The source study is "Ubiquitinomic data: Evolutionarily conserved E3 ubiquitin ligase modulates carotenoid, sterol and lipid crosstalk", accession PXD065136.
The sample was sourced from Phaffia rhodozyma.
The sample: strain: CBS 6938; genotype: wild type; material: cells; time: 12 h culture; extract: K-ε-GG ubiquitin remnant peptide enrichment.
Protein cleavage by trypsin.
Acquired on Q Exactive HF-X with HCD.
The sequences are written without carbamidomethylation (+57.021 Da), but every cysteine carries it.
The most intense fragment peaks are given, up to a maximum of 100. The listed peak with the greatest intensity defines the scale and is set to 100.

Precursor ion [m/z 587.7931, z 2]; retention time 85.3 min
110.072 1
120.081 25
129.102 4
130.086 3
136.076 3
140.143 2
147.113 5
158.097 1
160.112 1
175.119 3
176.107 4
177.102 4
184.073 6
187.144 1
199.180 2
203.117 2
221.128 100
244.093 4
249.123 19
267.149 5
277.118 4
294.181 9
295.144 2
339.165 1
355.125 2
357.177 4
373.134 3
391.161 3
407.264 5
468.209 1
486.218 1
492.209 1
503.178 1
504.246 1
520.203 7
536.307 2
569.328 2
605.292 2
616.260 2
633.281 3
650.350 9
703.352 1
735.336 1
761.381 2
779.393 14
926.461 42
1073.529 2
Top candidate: TFFENELFK
Probability: 0.99
Lower-ranked matches: none
Chemical formula: C57H79N11O16; Mass error: +0.9 ppm; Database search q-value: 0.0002; Source protein: Chromatin remodeling complex RSC, subunit RSC1/Polybromo and related proteins (A0A0F7SRF8); Residues: 509-517; Organism: Phaffia rhodozyma; Residues whose order the peaks leave open: none
Fragment assignments: 147.113 y(1); 294.181 y(2); 407.264 y(3); 536.307 y(4); 650.350 y(5); 779.393 y(6); 926.461 y(7); 1073.529 y(8); 249.123 b(2); 129.102 y(1)-H2O; 130.086 y(1)-NH3; 761.381 y(6)-H2O; 221.128 a(2); 244.093 int(EN); 267.149 int(FF-CO); 277.118 int(FE); 295.144 int(FF); 339.165 int(NEL-H2O); 355.125 int(ENE-H2O); 357.177 int(NEL); 373.134 int(ENE); 391.161 int(FEN); 486.218 int(ENEL); 504.246 int(NELF); 520.203 int(FENE); 120.081 imm. F